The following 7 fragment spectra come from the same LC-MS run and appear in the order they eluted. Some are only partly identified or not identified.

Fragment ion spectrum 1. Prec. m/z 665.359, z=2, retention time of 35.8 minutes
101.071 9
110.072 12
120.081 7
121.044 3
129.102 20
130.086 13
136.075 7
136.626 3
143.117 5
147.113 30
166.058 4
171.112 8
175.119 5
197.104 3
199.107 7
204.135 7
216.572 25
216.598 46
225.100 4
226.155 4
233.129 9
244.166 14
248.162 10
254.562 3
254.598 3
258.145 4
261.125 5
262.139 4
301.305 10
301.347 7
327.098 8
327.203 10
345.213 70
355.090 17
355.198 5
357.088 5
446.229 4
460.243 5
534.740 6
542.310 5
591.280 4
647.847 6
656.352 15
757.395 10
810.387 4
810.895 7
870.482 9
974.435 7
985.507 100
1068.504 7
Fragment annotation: y1 (147.113); y2 (248.162); y3 (345.213); y4 (460.243); b6 (542.310); b9 (757.395); b10 (870.482); b11 (985.507); y1-18 (129.102); y1-17 (130.086); y3-18 (327.203); b2-17 (197.104); prec-18^2+ (656.352); internal-PT-28 (171.112); internal-PT (199.107); internal-GSL (258.145)
Rank 1: GRGSLASGALDPTK
Match confidence: 90%
Modifications: none | Calculated mass: 1328.7048 Da | Cleavages seen: 6 of 13 | Measured neutral mass: 1328.703 Da | Order not fixed by the main ion series: G1-A6, S7-A9

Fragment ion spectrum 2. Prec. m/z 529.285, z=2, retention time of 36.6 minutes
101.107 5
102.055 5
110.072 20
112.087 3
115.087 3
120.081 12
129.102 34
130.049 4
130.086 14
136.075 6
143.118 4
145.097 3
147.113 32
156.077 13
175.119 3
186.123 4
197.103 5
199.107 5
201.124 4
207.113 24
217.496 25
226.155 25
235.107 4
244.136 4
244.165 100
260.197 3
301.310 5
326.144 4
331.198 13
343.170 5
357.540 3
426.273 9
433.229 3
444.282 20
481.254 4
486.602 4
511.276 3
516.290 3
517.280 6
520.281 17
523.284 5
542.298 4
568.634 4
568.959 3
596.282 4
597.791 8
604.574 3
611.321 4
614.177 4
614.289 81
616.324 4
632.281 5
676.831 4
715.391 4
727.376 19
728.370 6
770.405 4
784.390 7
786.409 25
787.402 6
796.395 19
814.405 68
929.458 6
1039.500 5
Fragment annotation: y1 (147.113); y2 (244.165); y3 (331.198); y4 (444.282); y6 (616.324); y7 (715.391); b1 (130.049); b3 (343.170); b6 (614.289); b7 (727.376); b8 (814.405); y1-18 (129.102); y1-17 (130.086); y2-18 (226.155); y4-18 (426.273); b3-17 (326.144); b5-18 (481.254); b6-18 (596.282); b8-18 (796.395); a1 (102.055); a8 (786.409); prec-18^2+ (520.281); internal-LS (201.124); imm K (101.107); imm R-17 (112.087)
Rank 1: [Acetyl]-SGRVGDLSPK
Match confidence: 99%
Modifications: acetylation on the N-terminus | Calculated mass: 1056.5564 Da | Cleavages seen: 7 of 9 | Measured neutral mass: 1056.555 Da | Order not fixed by the main ion series: G2-R3, G5-D6

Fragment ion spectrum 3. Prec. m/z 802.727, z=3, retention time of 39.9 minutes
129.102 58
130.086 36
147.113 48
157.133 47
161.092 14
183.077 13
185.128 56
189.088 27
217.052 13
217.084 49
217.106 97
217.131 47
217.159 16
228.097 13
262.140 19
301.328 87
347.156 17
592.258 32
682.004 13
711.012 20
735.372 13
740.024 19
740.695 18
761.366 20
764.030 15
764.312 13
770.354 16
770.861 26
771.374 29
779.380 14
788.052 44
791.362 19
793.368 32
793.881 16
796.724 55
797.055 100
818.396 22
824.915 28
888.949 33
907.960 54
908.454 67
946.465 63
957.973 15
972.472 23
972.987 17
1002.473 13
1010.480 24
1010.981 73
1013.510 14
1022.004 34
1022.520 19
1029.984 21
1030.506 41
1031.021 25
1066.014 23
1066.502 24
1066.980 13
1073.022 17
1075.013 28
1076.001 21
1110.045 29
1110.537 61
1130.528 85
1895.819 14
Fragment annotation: y1 (147.113); y2 (262.140); y5 (592.258); y7 (764.312); y15^2+ (818.396); y19^2+ (1030.506); b2 (189.088); b4 (347.156); b8 (771.374); b18^2+ (907.960); b19^2+ (972.472); b21^2+ (1073.022); b22^2+ (1130.528); y1-18 (129.102); y1-17 (130.086); y14-17^2+ (761.366); y18-18^2+ (972.987); y19-17^2+ (1022.004); b3-18 (228.097); a2 (161.092); prec-18^3+ (796.724); prec-17^3+ (797.055); b18^2+ isotope (908.454)
Rank 1: TSGTPGNRPGSVIRVYGDENSDK
Match confidence: 90%
Modifications: none | Calculated mass: 2405.1571 Da | Cleavages seen: 8 of 22 | Measured neutral mass: 2405.159 Da | Order not fixed by the main ion series: T1-S2, G3-T4, P5-R8, P9-Y16, G17-D18, N20-S21

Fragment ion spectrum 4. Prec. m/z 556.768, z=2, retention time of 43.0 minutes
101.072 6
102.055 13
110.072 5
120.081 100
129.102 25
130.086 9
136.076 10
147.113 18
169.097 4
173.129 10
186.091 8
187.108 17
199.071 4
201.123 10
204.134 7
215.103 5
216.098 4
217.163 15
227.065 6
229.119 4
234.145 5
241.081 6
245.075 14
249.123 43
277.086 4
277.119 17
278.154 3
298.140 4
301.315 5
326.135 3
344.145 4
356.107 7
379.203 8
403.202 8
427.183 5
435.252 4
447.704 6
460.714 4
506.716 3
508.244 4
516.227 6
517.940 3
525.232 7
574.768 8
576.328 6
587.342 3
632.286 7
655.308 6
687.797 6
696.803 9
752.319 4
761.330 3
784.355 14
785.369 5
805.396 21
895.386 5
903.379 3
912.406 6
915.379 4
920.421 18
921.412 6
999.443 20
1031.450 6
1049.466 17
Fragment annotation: y1 (147.113); y2 (278.154); y3 (379.203); y4 (508.244); y5 (655.308); y6 (784.355); y7 (912.406); y8 (999.443); b2 (201.123); y1-18 (129.102); y1-17 (130.086); y7-17 (895.386); y7-18^2+ (447.704); a2 (173.129); imm Q (101.072); imm E (102.055); imm F (120.081)
Rank 1: ISQEFETMK
Match confidence: 99%
Modifications: none | Calculated mass: 1111.5220 Da | Cleavages seen: 8 of 8 | Measured neutral mass: 1111.521 Da | Order not fixed by the main ion series: none

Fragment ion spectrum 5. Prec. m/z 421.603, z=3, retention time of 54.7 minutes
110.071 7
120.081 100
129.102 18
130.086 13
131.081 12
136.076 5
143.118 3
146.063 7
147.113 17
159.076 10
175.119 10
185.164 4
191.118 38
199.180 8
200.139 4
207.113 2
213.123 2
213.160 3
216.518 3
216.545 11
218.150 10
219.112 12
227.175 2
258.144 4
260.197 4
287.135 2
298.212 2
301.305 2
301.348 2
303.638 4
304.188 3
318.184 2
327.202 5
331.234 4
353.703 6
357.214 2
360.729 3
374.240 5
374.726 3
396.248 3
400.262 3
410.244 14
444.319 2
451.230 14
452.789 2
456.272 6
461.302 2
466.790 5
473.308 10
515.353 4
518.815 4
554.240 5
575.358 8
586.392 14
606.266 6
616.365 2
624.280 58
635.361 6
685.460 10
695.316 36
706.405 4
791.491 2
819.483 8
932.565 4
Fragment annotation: y1 (147.113); y2 (218.150); y3 (331.234); y4 (444.319); y5 (515.353); y8^2+ (461.302); y9^2+ (518.815); y10^2+ (575.358); b2 (227.175); b5 (635.361); b5^2+ (318.184); b6^2+ (374.726); b7 (819.483); b7^2+ (410.244); b8 (932.565); b8^2+ (466.790); y1-18 (129.102); y1-17 (130.086); y2-18 (200.139); y8-17^2+ (452.789); a2 (199.180); a7 (791.491); internal-LAI (298.212); imm H (110.071)
Rank 1: ILDRHLAILAK
Match confidence: 99%
Modifications: none | Calculated mass: 1261.7870 Da | Cleavages seen: 9 of 10 | Measured neutral mass: 1261.787 Da | Order not fixed by the main ion series: R4-H5

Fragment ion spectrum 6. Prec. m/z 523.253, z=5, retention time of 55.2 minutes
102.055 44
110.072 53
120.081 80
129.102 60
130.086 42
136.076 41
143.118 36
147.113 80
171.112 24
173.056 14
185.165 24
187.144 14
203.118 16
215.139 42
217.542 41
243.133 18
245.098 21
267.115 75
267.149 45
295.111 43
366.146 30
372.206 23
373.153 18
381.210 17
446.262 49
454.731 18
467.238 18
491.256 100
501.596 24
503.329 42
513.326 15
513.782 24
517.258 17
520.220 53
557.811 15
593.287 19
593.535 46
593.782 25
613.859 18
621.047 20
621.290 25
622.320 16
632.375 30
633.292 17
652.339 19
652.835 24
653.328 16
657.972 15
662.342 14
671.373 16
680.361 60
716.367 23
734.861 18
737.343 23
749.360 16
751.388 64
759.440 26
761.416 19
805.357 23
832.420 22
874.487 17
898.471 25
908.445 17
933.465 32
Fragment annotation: y1 (147.113); y3 (381.210); y6 (622.320); y7 (737.343); b2 (243.133); y1-18 (129.102); y1-17 (130.086); a2 (215.139); internal-RISR (513.326); imm E (102.055); imm H (110.072); imm F (120.081); imm Y (136.076)
Rank 1: LESSVSERISRFDTMHDGPSYAK
Match confidence: 60%
Measured neutral mass: 2611.229 Da

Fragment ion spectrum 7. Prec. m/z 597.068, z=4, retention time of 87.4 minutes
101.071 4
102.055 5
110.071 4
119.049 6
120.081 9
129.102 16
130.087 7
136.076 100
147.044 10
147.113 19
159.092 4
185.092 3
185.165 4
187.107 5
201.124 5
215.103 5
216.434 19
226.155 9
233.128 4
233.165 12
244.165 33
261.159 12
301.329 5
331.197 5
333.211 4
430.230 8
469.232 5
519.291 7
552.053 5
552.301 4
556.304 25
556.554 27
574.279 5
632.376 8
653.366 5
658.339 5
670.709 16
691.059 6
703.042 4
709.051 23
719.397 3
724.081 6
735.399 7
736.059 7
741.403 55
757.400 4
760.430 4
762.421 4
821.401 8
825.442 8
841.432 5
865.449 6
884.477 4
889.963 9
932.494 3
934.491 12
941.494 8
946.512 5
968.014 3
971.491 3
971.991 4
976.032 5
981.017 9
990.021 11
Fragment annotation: y1 (147.113); y2 (244.165); y3 (331.197); y13^2+ (757.400); y17^3+ (670.709); y18^3+ (709.051); y19^3+ (741.403); y19^4+ (556.304); b16^2+ (971.491); y1-18 (129.102); y1-17 (130.087); y2-18 (226.155); a2 (233.128); internal-SP (185.092); internal-LS (201.124); imm Q (101.071); imm E (102.055); imm F (120.081); imm Y (136.076); y19^4+ isotope (556.554); b16^2+ isotope (971.991)
Rank 1: YPDNLLRPFSRLQPDELSPK
Match confidence: 90%
Modifications: none | Calculated mass: 2384.2488 Da | Cleavages seen: 8 of 19 | Measured neutral mass: 2384.243 Da | Order not fixed by the main ion series: N4-R7, P8-E16

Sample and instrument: Sampled organism(s): Mus musculus. The sample: strain: C57BL/10J; extract: SDS lysate, MED FASP LysC and trypsin digest. Protein digestion was performed with trypsin. Spectra were acquired by HCD fragmentation; the instrument was Q Exactive HF.